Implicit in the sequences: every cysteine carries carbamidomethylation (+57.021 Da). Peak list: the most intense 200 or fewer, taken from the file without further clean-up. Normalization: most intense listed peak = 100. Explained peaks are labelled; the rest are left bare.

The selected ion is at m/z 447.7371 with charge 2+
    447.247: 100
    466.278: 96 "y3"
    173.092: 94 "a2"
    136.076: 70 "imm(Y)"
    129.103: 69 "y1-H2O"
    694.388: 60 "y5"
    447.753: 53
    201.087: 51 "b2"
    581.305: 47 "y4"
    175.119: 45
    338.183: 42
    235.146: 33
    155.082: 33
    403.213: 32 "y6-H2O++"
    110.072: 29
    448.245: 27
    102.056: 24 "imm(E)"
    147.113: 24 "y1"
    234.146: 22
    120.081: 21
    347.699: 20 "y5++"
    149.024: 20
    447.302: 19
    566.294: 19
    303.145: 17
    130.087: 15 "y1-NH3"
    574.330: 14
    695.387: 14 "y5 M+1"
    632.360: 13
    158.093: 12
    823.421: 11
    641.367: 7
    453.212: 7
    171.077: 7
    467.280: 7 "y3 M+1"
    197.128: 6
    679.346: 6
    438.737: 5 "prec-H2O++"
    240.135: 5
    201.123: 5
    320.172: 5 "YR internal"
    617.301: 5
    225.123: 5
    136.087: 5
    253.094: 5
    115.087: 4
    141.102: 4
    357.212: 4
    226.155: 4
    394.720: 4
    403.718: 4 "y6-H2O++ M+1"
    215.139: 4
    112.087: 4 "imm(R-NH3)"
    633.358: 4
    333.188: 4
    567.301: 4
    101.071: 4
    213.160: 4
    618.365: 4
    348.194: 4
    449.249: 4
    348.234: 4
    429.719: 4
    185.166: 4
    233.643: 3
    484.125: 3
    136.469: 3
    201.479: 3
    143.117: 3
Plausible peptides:
- AELDYRK [confident]
Chemical formula: C39H63N11O13; Bonds covered: 4 of 6; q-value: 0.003; Species: Homo sapiens; Observed mass: 893.460 Da; Residues whose order the peaks leave open: A1-E2, Y5-R6

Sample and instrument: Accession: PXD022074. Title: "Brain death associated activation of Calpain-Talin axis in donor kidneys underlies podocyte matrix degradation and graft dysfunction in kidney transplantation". Material from Homo sapiens was analysed. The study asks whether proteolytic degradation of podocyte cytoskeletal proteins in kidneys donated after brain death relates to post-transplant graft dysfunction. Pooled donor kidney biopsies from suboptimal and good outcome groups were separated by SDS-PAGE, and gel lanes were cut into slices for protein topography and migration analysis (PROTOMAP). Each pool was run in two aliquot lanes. Sample details: run type: fraction series; material: kidney cortex biopsy, pooled; fraction: gel slice 12. Protease used: trypsin. What were the spectra measured on? Q Exactive HF.